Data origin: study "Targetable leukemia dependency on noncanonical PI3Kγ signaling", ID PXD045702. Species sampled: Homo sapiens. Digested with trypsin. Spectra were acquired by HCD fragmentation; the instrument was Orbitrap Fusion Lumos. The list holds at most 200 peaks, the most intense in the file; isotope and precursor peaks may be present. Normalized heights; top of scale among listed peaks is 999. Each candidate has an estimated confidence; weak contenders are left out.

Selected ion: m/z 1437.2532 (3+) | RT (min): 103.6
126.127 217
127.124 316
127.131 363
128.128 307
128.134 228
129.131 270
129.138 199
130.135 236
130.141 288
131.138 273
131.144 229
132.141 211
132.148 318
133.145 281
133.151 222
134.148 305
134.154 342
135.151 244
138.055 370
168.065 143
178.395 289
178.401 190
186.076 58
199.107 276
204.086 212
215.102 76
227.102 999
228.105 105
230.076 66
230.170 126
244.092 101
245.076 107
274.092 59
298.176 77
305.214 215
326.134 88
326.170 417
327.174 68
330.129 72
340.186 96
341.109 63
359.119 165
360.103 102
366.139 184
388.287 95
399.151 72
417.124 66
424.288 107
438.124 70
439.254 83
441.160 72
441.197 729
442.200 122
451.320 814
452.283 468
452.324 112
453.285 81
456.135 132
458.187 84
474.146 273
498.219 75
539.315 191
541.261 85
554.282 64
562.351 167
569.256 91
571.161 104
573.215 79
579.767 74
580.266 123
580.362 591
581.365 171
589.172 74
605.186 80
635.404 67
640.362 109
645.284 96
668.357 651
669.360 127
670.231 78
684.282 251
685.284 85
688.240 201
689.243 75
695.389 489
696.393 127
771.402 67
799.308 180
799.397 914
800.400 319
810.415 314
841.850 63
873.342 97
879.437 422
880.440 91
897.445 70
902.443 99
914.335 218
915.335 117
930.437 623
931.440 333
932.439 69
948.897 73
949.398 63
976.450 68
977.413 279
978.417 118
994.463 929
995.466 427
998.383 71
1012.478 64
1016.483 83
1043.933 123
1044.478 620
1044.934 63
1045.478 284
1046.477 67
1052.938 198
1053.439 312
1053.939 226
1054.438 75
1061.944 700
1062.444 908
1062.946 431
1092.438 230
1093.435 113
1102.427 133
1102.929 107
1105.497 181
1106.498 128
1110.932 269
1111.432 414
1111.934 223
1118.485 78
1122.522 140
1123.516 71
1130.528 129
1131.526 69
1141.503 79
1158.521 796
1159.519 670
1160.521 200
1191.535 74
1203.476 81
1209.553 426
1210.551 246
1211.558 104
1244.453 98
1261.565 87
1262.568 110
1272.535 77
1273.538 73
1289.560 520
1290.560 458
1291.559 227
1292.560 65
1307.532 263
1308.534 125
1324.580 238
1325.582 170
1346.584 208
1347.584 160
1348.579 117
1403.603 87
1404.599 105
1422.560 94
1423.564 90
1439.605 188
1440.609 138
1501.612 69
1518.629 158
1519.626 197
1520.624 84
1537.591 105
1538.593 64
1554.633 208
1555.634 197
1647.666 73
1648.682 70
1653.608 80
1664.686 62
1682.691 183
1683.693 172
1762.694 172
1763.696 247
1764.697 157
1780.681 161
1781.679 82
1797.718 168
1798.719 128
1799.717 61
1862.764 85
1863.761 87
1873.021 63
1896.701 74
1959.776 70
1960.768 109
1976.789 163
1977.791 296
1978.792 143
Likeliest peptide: [TMTpro]-FSEMMNNMGGDEDVDLPEVDGADDDSQDS[Phospho]DDEK[TMTpro]
Estimated confidence: 0.99
Modifications: a TMTpro tag on the N-terminus, phosphorylation on S29 and a TMTpro tag on K33
Elemental formula: C158[13C]14H264N39[15N]4O77PS3
Share of listed intensity explained: 83%
Cleavages seen: 25 of 32
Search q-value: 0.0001
Observed mass: 4308.738 Da
Order not fixed by the main ion series: V14-D15, P17-D20, G21-D23, S26-Q27
Peak identities: 227.102 PE internal, 994.463 y6-H3PO4, 799.397 b4, 1062.444 y17-H3PO4++ M+1, 451.320 y1, 1158.521 b7, 441.197 PEVD internal, 1061.944 y17-H3PO4++, 1159.519 b7 M+1, 668.357 b3, 930.437 b5, 1044.478 b6, 580.362 y2, 1289.560 b8, 695.389 y3, 452.283 b1, 1290.560 b8 M+1, 1062.946 y17-H3PO4++ M+2, 995.466 y6-H3PO4 M+1, 1209.553 y8-H3PO4, 879.437 y5-H3PO4, 326.170 DLP internal, 1111.432 y17++ M+1, 127.131 reporter ion, 134.154 reporter ion, 931.440 b5 M+1, 800.400 b4 M+1, 132.148 reporter ion, 127.124 reporter ion, 810.415 y4, 128.128 reporter ion, 134.148 reporter ion, 1977.791 b15 M+1, 130.141 reporter ion, 1045.478 b6 M+1, 133.145 reporter ion, 977.413 y5, 199.107 PE-CO internal, 131.138 reporter ion, 129.131 reporter ion, 1110.932 y17++, 1307.532 y8, 1763.696 b13 M+1, 1210.551 y8-H3PO4 M+1, 135.151 reporter ion, 1324.580 y9-H3PO4, 130.135 reporter ion, 1092.438 y6, 131.144 reporter ion, 128.134 reporter ion, 1291.559 b8 M+2, 1111.934 y17++ M+2, 133.151 reporter ion, 126.127 reporter ion, 305.214 intact tag, 132.141 reporter ion, 1346.584 b9, 1554.633 y11-H3PO4, 1160.521 b7 M+2, 129.138 reporter ion, 1519.626 b11 M+1, 1555.634 y11-H3PO4 M+1, 539.315 b2, 1439.605 y10-H3PO4, 1682.691 y13-H3PO4, 1762.694 b13, 1683.693 y13-H3PO4 M+1, 581.365 y2 M+1, 1325.582 y9-H3PO4 M+1, 1797.718 y14-H3PO4, 562.351 y2-H2O, 359.119 GGDE internal, 1976.789 b15, 1780.681 y13, 1347.584 b9 M+1, 1518.629 b11, 1764.697 b13 M+2, 1978.792 b15 M+2, 1122.522 y7-H3PO4, 1440.609 y10-H3PO4 M+1, 1102.427 y17-NH3++, 1130.528 a7, 1798.719 y14-H3PO4 M+1, 669.360 b3 M+1, 696.393 y3 M+1, 1308.534 y8 M+1, 442.200 PEVD internal M+1, 978.417 y5 M+1, 1348.579 b9 M+2, 1093.435 y6 M+1, 452.324 y1 M+1, 1262.568 a8 M+1, 1960.768 b15-NH3 M+1, 640.362 a3, 424.288 a1, 1102.929 y17-NH3++ M+1, 245.076 DE internal, 1404.599 p-H3PO4+++, 228.105 PE internal M+1, 1537.591 y10, 1211.558 y8-H3PO4 M+2, 360.103 DED internal, 244.092 QD internal, 902.443 a5, 340.186 LPE internal, 1422.560 y9, 569.256 PEVDGA internal, 880.440 y5-H3PO4 M+1, 1423.564 y9 M+1, 1403.603 b10, 1261.565 a8, 1520.624 b11 M+2, 439.254 LPEV internal, 1016.483 a6, 1781.679 y13 M+1, 1203.476 y7-NH3, 453.285 b1 M+1, 1141.503 b7-NH3, 1118.485 y18-H3PO4++, 1272.535 b8-NH3, 215.102 DV internal, 498.219 PEVDG internal, 1647.666 b12, 1273.538 b8-NH3 M+1, 948.897 y15-H3PO4++, 330.129 DVD internal, 1123.516 y7-H3PO4 M+1, 1959.776 b15-NH3, 1648.682 b12 M+1, 1131.526 a7 M+1, 1501.612 b11-NH3, 932.439 b5 M+2, 327.174 DLP internal M+1, 1046.477 b6 M+2, 771.402 a4, 417.124 GDED internal, 230.076 GGD internal, 1292.560 b8 M+3, 1538.593 y10 M+1, 841.850 y13-H3PO4++, 949.398 y15-H3PO4++ M+1, 1799.717 y14-H3PO4 M+2